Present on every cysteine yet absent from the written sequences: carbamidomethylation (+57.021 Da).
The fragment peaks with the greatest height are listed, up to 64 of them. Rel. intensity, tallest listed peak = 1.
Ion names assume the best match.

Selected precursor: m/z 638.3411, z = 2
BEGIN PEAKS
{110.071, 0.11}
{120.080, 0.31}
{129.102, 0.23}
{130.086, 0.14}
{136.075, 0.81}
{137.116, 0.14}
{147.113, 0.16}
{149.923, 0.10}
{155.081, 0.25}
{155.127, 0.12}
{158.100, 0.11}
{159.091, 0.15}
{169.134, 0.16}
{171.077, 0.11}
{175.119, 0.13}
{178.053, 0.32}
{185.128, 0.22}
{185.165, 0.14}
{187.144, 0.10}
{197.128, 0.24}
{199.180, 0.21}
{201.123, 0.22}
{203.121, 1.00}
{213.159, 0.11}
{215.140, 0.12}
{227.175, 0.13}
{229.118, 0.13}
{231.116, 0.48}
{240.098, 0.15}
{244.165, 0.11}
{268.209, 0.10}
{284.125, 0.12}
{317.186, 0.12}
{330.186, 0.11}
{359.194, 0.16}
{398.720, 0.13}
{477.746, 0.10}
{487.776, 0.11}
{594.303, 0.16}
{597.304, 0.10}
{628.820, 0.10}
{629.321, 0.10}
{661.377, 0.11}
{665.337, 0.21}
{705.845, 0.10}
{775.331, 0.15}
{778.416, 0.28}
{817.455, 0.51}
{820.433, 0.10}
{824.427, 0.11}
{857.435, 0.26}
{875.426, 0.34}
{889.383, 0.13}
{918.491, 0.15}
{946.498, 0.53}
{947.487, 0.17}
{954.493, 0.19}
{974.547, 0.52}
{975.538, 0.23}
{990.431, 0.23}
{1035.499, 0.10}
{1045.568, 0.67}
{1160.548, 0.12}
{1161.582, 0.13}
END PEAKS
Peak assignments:
- y1, 155.127
- y2, 268.209
- y7, 817.455
- y8, 946.498
- y9, 1045.568
- b2, 231.116
- b3, 330.186
- y1-18, 137.116
- a2, 203.121
- immonium Y, 136.075
Ranking:
1) MVVESAYEVIK[Label:13C(6)15N(2)] (0.99)
Modified residues: a heavy SILAC label on K11
Elemental formula: C51[13C]6H94N10[15N]2O18S
Monoisotopic mass: 1274.6672 Da
Error: +0.4 ppm
Matched intensity: 33%
Bond coverage: 5 of 10
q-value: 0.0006
Protein: L-lactate dehydrogenase B chain (LDHB, P07195)
Protein positions: 234-244
Protein's organism: Homo sapiens
Observed mass: 1274.668 Da

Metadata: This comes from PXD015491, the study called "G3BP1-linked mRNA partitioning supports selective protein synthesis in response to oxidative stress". The sample originates from Homo sapiens. Experimental condition: strain: PC-3; material: cells; extract: streptavidin pull-down of APEX-biotinylated proteins; silac mix: light empty-vector APEX control and heavy APEX-G3BP1. The peptides result from digestion with trypsin. Setup: Orbitrap Fusion Lumos, HCD.